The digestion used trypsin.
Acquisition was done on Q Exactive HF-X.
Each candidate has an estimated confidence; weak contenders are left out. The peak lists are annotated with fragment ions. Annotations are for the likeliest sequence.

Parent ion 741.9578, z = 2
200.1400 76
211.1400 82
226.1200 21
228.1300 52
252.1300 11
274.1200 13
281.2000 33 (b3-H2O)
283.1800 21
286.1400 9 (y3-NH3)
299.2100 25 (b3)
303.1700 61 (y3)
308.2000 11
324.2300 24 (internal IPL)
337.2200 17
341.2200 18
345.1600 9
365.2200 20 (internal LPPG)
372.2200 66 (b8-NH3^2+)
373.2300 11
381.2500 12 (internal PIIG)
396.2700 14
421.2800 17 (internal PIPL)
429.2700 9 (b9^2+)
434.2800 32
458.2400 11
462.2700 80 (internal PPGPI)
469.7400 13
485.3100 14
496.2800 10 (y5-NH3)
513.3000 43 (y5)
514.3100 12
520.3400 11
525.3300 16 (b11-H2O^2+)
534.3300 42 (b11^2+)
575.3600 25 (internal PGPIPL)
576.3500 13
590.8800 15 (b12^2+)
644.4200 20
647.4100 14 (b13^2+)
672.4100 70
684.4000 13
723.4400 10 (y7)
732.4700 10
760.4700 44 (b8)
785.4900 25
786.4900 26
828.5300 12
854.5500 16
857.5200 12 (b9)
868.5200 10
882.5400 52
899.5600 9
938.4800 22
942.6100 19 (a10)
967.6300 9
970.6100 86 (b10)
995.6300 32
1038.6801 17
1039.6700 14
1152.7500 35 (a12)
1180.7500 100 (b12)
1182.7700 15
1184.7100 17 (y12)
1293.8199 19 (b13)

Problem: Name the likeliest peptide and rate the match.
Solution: GKLPPGPIPLPIIGN 99%

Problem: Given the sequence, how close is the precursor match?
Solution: The error is +2.7 ppm, given a calculated m/z of 741.9558.

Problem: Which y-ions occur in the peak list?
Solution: y3, y5, y7 and y12.